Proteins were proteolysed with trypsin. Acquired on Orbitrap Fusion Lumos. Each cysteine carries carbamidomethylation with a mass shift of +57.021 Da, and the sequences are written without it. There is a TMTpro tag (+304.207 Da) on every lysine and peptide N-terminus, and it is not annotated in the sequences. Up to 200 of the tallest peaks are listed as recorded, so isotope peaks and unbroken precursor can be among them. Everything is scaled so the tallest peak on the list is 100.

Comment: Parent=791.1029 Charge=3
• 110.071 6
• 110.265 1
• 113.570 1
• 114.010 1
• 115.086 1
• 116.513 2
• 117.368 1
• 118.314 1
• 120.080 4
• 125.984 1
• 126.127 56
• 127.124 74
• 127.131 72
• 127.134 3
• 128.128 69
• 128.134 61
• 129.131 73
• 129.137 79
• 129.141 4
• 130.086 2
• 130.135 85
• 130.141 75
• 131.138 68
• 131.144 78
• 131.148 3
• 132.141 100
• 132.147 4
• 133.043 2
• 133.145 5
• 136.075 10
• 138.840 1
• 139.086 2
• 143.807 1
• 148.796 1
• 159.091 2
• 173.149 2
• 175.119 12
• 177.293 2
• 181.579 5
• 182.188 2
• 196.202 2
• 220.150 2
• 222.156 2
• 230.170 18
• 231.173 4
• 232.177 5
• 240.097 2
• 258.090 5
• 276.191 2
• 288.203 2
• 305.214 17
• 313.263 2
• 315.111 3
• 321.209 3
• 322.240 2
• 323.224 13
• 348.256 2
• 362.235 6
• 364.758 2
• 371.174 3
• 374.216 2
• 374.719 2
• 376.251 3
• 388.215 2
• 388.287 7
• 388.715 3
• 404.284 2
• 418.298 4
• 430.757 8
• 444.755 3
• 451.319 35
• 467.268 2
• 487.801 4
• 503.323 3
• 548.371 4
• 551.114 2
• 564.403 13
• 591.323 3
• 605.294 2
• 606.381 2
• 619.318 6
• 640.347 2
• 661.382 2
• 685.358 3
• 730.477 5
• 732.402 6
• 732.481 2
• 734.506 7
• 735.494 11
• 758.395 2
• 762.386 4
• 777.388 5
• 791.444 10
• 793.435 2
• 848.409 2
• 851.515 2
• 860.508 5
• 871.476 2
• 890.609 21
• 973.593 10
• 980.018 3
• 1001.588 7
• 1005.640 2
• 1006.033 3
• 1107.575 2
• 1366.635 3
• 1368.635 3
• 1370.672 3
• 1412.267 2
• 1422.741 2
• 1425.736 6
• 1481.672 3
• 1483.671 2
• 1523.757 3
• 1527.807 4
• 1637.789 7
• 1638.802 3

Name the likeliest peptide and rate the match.
1. RGPCIIYN(deam)EDNGIIK (prob. 0.85)
2. RGPCIIYNEDN(deam)GIIK (prob. 0.10)
The fragments leave the site open.

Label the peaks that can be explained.
m/z 132.141: tag reporter
m/z 130.135: tag reporter
m/z 129.137: tag reporter
m/z 131.144: tag reporter
m/z 130.141: tag reporter
m/z 127.124: tag reporter
m/z 129.131: tag reporter
m/z 127.131: tag reporter
m/z 128.128: tag reporter
m/z 131.138: tag reporter
m/z 128.134: tag reporter
m/z 126.127: tag reporter
m/z 451.319: y1
m/z 305.214: whole tag
m/z 564.403: y2
m/z 973.593: a6
m/z 136.075: Y immonium
m/z 734.506: y4
m/z 1637.789: b11
m/z 1001.588: b6
m/z 133.145: tag reporter
m/z 762.386: b10++
m/z 129.141: tag reporter
m/z 132.147: tag reporter
m/z 371.174: int(PCI)
m/z 127.134: tag reporter
m/z 444.755: b5++
m/z 131.148: tag reporter
m/z 1638.802: b11 isotope
m/z 1523.757: b10
m/z 315.111: int(GPC)
m/z 758.395: b4-NH3
m/z 871.476: b5-NH3
m/z 640.347: b8++
m/z 388.215: b4++
m/z 133.043: C(cam) immonium

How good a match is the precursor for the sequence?
The calculated m/z comes out at 791.1027, for an error of +0.3 ppm.

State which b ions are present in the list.
b4, b5, b6, b8, b10 and b11.

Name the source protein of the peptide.
Large ribosomal subunit protein uL4 (Rpl4, Q9D8E6), residues 205 to 219.